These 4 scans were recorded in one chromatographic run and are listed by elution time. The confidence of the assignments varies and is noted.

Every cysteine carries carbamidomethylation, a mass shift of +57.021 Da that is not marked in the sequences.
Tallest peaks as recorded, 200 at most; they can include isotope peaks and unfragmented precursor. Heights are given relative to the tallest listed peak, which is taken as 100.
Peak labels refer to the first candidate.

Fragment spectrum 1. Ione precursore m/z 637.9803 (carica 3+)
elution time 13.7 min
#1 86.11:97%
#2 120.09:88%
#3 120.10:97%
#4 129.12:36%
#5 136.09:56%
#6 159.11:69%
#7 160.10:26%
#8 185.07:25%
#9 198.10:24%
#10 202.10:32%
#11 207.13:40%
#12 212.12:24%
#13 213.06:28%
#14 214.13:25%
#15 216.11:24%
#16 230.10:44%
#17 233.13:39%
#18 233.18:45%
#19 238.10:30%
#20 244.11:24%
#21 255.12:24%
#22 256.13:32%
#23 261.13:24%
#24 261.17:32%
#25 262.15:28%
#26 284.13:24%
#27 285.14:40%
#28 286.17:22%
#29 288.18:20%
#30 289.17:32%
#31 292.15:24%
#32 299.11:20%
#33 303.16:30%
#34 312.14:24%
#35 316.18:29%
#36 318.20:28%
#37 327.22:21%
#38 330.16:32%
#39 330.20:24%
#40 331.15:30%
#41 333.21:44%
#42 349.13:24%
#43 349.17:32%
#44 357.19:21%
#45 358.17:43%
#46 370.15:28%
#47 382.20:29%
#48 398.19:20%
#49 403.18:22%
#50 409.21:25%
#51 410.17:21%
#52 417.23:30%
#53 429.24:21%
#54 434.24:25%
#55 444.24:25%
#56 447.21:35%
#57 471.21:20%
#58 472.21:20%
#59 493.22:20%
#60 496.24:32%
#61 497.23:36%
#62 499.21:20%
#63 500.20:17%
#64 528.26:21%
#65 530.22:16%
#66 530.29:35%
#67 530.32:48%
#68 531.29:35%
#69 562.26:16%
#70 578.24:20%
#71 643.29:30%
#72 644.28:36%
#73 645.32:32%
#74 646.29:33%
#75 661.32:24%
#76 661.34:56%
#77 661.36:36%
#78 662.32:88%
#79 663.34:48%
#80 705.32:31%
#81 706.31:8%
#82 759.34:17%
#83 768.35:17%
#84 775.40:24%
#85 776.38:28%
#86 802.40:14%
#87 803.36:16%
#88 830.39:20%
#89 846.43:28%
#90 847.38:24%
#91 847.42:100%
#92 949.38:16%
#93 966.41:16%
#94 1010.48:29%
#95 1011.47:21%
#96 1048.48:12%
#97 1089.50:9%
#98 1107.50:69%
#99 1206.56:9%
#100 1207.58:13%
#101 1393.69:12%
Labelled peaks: 244.11 = y2 | 357.19 = y3 | 444.24 = y4 | 1207.58 = y10 | 847.42 = y14²⁺ | 318.20 = b3 | 705.32 = b6 | 1206.56 = b10 | 661.34 = b11²⁺ | 129.12 = y1-H2O | 802.40 = y7-NH3 | 528.26 = b5-NH3 | 86.11 = Imm-L/I | 120.10 = Imm-F
Sequence: AFVRACECVIDFSLPK (confidence 95%)
Modified residues: only the fixed ones | Elemental formula: C85H134N22O24S2 | Precursor mass error: -10.0 ppm | Bond coverage: 8 of 15 | Order not fixed by the main ion series: A1-F2, R4-C6, E7-I10, P15-K16

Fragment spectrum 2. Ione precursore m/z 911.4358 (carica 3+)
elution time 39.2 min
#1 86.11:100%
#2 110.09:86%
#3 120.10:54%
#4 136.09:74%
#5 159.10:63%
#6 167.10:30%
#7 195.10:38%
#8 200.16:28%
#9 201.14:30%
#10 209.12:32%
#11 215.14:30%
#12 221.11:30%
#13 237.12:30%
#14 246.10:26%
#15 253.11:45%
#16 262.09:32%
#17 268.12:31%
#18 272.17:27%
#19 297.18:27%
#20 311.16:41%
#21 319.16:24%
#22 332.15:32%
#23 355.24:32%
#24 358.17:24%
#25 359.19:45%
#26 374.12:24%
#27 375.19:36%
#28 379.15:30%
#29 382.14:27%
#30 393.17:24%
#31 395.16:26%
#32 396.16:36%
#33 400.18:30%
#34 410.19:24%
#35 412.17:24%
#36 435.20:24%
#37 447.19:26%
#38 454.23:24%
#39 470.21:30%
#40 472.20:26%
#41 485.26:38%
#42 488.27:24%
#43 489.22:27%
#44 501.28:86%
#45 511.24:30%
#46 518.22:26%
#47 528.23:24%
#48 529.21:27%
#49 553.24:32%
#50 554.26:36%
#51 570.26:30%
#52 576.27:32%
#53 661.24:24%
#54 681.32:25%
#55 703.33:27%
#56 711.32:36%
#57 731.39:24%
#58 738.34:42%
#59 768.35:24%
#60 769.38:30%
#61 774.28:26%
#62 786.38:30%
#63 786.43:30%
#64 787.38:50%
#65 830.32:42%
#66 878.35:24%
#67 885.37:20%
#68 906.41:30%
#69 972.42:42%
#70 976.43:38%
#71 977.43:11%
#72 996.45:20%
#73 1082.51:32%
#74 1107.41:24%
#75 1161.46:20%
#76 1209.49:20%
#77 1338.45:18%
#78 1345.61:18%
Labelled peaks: 262.09 = y2 | 554.26 = y4 | 1082.51 = y9 | 1338.45 = y23²⁺ | 221.11 = b2 | 435.20 = b4 | 661.24 = b6 | 774.28 = b7 | 976.43 = b9 | 703.33 = b13²⁺ | 86.11 = Imm-L/I | 120.10 = Imm-F | 136.09 = Imm-Y | 977.43 = b9 iso1
Sequence: GYDVLLLSDEIDAFVMPSVNEYDK (confidence 80%); alternatively something unlisted (confidence 20%)

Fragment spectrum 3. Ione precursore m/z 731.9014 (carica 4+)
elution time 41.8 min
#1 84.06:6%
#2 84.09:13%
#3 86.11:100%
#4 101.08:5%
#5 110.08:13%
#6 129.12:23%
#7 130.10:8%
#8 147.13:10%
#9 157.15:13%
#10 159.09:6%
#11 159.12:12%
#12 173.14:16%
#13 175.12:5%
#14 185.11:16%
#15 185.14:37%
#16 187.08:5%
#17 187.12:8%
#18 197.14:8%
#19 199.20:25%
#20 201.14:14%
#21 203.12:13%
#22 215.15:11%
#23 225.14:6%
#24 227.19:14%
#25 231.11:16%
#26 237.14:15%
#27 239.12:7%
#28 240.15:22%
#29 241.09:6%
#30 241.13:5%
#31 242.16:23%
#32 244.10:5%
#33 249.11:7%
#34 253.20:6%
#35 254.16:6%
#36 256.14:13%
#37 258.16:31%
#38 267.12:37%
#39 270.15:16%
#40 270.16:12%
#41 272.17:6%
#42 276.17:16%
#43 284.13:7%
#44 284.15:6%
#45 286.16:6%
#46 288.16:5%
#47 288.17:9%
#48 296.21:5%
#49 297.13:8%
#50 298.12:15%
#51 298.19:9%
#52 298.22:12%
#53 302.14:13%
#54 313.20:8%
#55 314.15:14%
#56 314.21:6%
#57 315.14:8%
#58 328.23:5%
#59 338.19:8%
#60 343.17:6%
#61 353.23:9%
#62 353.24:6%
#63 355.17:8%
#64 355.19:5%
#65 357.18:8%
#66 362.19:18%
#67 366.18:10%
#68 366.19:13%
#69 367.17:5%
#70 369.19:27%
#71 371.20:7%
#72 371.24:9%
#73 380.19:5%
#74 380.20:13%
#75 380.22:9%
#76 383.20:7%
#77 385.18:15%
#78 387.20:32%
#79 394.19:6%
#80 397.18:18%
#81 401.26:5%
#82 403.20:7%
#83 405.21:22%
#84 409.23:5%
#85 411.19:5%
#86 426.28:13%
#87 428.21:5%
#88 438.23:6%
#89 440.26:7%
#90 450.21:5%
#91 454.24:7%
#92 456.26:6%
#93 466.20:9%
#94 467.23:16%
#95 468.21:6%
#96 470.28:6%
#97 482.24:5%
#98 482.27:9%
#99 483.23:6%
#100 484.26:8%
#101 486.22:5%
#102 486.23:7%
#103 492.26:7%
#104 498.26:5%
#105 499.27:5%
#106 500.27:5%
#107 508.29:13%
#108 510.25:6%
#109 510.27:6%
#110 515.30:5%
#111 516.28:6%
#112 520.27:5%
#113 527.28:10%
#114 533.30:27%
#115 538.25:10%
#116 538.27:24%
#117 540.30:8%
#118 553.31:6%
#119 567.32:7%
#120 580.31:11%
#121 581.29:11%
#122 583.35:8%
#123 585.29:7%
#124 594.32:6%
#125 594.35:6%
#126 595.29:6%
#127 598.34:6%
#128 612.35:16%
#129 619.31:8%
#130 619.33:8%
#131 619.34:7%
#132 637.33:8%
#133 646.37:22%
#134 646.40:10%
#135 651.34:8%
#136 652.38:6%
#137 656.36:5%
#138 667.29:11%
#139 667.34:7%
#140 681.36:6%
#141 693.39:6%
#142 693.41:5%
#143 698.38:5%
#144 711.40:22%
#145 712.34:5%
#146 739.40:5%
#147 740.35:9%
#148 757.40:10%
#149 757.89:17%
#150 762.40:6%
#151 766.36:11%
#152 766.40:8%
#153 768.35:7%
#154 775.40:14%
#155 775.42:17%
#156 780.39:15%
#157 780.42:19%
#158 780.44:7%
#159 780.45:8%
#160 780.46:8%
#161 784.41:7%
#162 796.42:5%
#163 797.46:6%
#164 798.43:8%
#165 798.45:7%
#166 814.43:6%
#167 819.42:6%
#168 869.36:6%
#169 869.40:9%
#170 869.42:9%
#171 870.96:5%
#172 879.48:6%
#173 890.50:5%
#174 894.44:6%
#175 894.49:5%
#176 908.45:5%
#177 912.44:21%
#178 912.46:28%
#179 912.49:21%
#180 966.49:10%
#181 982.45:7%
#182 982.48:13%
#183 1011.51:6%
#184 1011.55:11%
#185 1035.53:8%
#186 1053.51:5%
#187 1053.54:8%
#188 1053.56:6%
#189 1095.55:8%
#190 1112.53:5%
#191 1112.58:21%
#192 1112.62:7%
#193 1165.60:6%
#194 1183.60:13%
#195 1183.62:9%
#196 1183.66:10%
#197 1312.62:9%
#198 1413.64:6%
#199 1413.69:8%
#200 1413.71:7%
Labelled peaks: 147.13 = y1 | 466.20 = y4 | 580.31 = y5 | 667.29 = y6 | 533.30 = y10²⁺ | 612.35 = y12²⁺ | 129.12 = y1-H2O | 276.17 = y2-H2O | 215.15 = a3 | 86.11 = Imm-L/I
Sequence: ANGLVDFSKVLQNTTIGTLDLGSNATFK (confidence 90%)
Modified residues: none | Elemental formula: C129H210N34O43 | Precursor mass error: +16.2 ppm | Bond coverage: 6 of 27 | Order not fixed by the main ion series: A1-I16, G17-T18, L19-G22, A25-F27

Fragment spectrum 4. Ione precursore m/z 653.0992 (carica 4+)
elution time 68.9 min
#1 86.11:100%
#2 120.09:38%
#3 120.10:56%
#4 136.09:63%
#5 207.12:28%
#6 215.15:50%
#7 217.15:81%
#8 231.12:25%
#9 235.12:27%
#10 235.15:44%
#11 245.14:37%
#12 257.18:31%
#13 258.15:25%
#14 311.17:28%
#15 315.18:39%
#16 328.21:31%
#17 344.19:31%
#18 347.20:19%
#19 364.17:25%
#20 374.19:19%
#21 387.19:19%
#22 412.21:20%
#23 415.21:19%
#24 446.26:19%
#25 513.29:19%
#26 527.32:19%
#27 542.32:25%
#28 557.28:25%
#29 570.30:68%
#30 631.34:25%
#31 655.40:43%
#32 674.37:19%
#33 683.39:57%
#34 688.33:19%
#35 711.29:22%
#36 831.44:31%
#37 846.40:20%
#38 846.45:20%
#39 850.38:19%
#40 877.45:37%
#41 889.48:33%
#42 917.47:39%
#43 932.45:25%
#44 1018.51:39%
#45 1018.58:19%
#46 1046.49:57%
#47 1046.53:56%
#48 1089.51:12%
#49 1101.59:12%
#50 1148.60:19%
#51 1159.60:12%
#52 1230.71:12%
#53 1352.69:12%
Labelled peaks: no assignments
Sequence: unidentified

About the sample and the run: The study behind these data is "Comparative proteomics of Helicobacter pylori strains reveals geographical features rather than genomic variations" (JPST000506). Sample conditions: organism: Helicobacter pylori. The digest was prepared with trypsin. Low-resolution MS/MS; allow 0.5 m/z on fragment masses.